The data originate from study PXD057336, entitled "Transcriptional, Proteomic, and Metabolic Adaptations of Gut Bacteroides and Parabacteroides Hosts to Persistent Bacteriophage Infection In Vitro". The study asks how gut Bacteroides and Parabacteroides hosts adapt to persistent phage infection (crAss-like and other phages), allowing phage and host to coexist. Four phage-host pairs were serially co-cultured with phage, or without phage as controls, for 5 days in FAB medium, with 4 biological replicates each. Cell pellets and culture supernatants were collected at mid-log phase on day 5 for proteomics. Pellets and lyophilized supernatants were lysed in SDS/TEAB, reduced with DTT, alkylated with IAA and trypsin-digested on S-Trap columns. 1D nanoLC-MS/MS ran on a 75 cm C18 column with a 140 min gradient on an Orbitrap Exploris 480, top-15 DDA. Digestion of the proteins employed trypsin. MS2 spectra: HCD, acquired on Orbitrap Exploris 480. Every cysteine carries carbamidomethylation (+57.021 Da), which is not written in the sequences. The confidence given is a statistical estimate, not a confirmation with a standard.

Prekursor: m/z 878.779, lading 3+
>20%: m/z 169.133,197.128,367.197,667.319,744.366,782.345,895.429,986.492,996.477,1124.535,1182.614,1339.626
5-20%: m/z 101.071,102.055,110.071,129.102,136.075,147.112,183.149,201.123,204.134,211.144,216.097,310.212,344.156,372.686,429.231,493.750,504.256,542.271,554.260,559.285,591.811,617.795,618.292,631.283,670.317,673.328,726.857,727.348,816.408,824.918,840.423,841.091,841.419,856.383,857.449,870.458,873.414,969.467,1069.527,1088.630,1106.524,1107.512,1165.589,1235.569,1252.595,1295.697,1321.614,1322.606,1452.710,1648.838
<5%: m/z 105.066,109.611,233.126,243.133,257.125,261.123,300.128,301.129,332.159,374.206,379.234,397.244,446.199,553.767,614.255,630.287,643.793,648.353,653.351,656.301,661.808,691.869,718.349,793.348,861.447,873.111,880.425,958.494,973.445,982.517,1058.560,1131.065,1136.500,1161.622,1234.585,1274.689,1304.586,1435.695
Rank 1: LPYANNALEPVISQQTIDYHYGK (likely); or PLYANNALEPVISQQTIDYHYGK (long shot)
Precursor neutral mass: 2633.315 Da
Peak annotations (first sequence):
y1	147.112
y2	204.134
y3	367.197
y4	504.256
y5	667.319
y6	782.345
y7	895.429
y8	996.477
y9	1124.535
y10	1252.595
y11	1339.626
y11++	670.317
y12	1452.710
y12++	726.857
y14	1648.838
y14++	824.918
y20++	1131.065
b2	211.144
b3	374.206
b5	559.285
b6	673.328
b7	744.366
b8	857.449
b9	986.492
b11	1182.614
b12	1295.697
y1-H2O	129.102
y9-H2O	1106.524
y9-NH3	1107.512
y9-H2O++	553.767
y9-NH3++	554.260
y10-H2O	1234.585
y10-NH3	1235.569
y10-H2O++	617.795
y10-NH3++	618.292
y11-H2O	1321.614
y11-NH3	1322.606
y11-NH3++	661.808
y12-NH3	1435.695
y12-NH3++	718.349
y14-NH3++	816.408
b6-NH3	656.301
b8-NH3	840.423
b9-NH3	969.467
b11-NH3	1165.589
a2	183.149
a9	958.494
PV-CO internal	169.133
PV internal	197.128
IS internal	201.123
SQ internal	216.097
PY-CO internal	233.126
LE internal	243.133
QQ internal	257.125
PY internal	261.123
ANN internal	300.128
YH internal	301.129
PVI internal	310.212
PYA internal	332.159
SQQ internal	344.156
PVIS internal	397.244
PYANNA internal	631.283
imm Q	101.071
imm E	102.055
imm H	110.071
imm Y	136.075